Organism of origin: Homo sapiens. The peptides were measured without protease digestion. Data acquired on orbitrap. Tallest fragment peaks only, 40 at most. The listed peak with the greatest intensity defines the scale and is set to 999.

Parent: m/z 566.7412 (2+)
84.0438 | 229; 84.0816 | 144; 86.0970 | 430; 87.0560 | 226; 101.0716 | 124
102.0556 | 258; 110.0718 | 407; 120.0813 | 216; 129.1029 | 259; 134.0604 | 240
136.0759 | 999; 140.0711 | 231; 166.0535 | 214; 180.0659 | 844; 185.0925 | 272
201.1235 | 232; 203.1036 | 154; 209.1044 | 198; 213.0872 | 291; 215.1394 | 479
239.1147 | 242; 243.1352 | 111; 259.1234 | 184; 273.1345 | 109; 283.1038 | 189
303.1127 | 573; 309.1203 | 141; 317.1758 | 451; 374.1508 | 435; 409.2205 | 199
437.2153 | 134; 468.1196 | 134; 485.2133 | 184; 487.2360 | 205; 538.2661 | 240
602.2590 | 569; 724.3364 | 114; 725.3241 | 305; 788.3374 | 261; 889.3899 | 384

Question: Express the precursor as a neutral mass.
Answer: Result 1131.468 Da; calc: (m/z − 1.00728) × 2.

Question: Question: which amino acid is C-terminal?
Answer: Methionine, M.

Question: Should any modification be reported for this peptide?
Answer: Yes - oxidation on M9.

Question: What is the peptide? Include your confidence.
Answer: ETNWDIAHM[Oxidation]
Reliability: 0.99

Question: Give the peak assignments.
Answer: {"y2": 303.1127, "y5": 602.2590, "y3": 374.1508, "immonium L/I": 86.0970, "immonium H": 110.0718, "b2-H2O": 213.0872, "y6": 788.3374, "a1": 102.0556, "y2-CH4SO": 239.1147, "y5-CH4SO": 538.2661, "immonium E-H2O": 84.0438, "immonium N": 87.0560, "y1": 166.0535, "y4": 487.2360, "a2": 203.1036, "internal DIAH": 437.2153}